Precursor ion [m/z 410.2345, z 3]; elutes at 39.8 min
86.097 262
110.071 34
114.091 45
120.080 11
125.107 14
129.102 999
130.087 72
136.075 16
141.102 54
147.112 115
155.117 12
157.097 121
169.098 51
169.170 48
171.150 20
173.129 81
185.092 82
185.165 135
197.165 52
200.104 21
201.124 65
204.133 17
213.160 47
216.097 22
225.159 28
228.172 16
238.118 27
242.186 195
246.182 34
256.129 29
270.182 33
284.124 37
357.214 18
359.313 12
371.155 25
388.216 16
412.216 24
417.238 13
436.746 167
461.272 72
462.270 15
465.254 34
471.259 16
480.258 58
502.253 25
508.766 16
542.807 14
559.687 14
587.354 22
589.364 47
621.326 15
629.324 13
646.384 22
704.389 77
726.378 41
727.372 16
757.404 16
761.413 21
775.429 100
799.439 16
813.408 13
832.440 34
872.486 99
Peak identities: 147.112 [y1]; 246.182 [y2]; 461.272 [y4]; 589.364 [y5]; 704.389 [y6]; 775.429 [y7]; 388.216 [y7 2+]; 872.486 [y8]; 436.746 [y8 2+]; 480.258 [y9 2+]; 157.097 [b1]; 270.182 [b2]; 357.214 [b3]; 130.087 [y1-NH3]; 228.172 [y2-H2O]; 471.259 [y9-H2O 2+]; 129.102 [a1]; 242.186 [a2]; 141.102 [int(PA-CO)]; 169.098 [int(PA)]; 173.129 [int(LS-CO)]; 185.092 [int(SP)]; 201.124 [int(LS)]; 216.097 [int(TN)]; 238.118 [int(SPA-H2O)]; 256.129 [int(SPA)]; 284.124 [int(PAD)]; 371.155 [int(SPAD)]; 86.097 [imm(L/I)]
Top candidate: (+57.02)-VLSPADKTNVK [90%]
Precursor mass error: -0.5 ppm | Source protein: Hemoglobin subunit alpha (HBA1, P69905) | Taxon: Homo sapiens | Precursor neutral mass: 1227.682 Da | Residues the ladder does not order: T8-N9

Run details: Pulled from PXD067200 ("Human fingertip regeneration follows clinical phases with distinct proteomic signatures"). The specimen is from Homo sapiens. Experimental condition: material: wound fluid; clinical group: fingertip amputation wound; treatment: silicone finger cap. Proteins were digested with trypsin. Data were collected on Q Exactive HF.